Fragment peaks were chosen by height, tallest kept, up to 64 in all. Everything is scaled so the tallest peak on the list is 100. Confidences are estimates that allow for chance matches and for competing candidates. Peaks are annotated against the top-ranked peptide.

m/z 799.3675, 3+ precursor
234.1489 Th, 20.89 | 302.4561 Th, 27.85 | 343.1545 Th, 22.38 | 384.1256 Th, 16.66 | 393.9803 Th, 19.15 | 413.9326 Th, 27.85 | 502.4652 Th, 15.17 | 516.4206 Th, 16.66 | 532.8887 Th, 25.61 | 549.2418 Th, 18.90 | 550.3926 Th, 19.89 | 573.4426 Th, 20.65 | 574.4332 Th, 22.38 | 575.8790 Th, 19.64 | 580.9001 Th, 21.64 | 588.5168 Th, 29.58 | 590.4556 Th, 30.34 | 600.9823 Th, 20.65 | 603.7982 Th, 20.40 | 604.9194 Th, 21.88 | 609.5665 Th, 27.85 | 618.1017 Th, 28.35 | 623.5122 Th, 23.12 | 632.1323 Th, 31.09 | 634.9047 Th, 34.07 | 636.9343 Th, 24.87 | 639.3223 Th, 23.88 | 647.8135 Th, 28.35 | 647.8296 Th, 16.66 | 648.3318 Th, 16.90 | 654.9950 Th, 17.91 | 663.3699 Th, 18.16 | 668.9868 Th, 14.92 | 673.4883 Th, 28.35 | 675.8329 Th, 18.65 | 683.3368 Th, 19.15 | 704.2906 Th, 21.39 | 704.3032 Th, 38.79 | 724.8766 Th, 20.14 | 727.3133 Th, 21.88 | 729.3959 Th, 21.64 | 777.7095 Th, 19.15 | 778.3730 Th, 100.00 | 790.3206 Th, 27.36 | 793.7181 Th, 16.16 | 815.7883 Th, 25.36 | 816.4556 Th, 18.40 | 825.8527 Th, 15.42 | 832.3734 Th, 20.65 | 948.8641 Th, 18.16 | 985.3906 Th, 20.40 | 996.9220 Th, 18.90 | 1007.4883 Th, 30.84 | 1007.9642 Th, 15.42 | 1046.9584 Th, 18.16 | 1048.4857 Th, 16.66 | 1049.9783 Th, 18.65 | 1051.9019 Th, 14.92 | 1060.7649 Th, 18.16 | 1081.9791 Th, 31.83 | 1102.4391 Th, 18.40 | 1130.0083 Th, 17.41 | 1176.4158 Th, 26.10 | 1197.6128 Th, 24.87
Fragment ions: no ion series assigned
Possible sequences: unassigned
Measured neutral mass: 2395.081 Da

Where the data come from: Species in the dataset: Pichia kudriavzevii and Pichia kluyveri. Tryptic peptides (200 ng) separated on nanoElute C18 column with 20-min gradient; timsTOF Pro 2, DDA-PASEF, m/z 100–1700, label-free; identification with PEAKS. Experimental condition: material: cells from culture; treatment: mono-culture. The proteins were cleaved with trypsin. Acquisition instrument: timsTOF Pro.